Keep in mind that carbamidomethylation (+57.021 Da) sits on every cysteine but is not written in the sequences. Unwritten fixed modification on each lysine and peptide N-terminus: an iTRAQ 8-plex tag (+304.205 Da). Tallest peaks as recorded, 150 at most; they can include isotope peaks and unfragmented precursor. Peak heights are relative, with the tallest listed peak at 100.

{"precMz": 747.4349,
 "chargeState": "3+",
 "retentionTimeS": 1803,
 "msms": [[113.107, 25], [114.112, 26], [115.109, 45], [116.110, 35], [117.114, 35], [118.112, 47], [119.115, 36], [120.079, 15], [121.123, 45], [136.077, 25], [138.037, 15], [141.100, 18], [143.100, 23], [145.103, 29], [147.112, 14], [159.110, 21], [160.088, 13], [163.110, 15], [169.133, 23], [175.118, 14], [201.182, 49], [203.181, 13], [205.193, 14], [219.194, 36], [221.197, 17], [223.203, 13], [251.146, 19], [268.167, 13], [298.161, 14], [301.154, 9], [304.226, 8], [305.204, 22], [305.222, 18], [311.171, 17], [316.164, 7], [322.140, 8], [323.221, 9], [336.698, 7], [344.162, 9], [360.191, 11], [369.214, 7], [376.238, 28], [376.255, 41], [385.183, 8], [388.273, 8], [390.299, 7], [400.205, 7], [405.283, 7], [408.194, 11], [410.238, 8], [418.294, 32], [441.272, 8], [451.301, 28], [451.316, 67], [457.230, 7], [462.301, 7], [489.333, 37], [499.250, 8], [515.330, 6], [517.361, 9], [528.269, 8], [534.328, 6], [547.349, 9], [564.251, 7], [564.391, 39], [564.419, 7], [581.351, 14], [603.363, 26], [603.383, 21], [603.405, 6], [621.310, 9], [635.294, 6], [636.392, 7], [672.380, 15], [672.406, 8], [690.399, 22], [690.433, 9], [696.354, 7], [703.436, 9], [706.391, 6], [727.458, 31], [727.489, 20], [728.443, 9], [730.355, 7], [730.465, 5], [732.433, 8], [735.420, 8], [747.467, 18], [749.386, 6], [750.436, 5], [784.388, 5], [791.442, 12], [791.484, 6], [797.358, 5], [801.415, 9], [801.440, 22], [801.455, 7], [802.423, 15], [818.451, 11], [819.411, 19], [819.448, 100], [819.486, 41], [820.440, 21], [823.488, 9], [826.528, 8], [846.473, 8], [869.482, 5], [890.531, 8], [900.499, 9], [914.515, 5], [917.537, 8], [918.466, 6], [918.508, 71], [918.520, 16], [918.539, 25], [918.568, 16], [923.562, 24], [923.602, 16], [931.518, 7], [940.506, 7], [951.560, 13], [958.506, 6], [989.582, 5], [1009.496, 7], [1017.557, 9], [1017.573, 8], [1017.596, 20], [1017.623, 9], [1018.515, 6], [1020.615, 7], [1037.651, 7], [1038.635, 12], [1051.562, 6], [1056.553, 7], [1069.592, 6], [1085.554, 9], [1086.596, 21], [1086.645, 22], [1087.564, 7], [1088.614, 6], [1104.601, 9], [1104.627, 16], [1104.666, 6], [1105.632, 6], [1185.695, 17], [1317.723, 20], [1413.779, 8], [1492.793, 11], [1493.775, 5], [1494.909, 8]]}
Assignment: ALNSEVVSVNPVYLK (0.99)
Modified residues: only the fixed ones; Formula: C88[13C]14H170N24[15N]2O29; Error: -9.3 ppm; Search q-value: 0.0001; Neutral mass: 2239.283 Da
Explained peaks: 113.107 is tag reporter; 114.112 is tag reporter; 115.109 is tag reporter; 116.110 is tag reporter; 117.114 is tag reporter; 118.112 is tag reporter; 119.115 is tag reporter; 121.123 is tag reporter; 136.077 is immonium Y; 311.171 is int VNP; 360.191 is int PVY; 376.255 is b1; 410.238 is int VNPV; 451.316 is y1; 462.301 is y5^2; 489.333 is b2; 564.391 is y2; 603.363 is y8-H2O^2; 603.383 is b3; 672.406 is b4-H2O; 690.399 is b4; 727.458 is y3; 801.440 is b5-H2O; 802.423 is b5-NH3; 819.448 is b5; 819.486 is y12^2; 826.528 is y4; 900.499 is b6-H2O; 918.520 is b6; 923.602 is y5; 1017.596 is b7; 1020.615 is y6-NH3; 1086.596 is b8-H2O; 1104.627 is b8; 1105.632 is b8 13C; 1185.695 is b9-H2O; 1317.723 is b10

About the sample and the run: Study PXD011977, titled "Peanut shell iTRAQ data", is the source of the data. The specimen is from Arachis hypogaea. Conditions of this sample: run type: fraction series; material: shell; extract: high-pH reversed-phase peptide fraction; itraq channels: mixed treatment conditions. Protease used: trypsin. The mass spectrometer used for acquisition was TripleTOF 5600.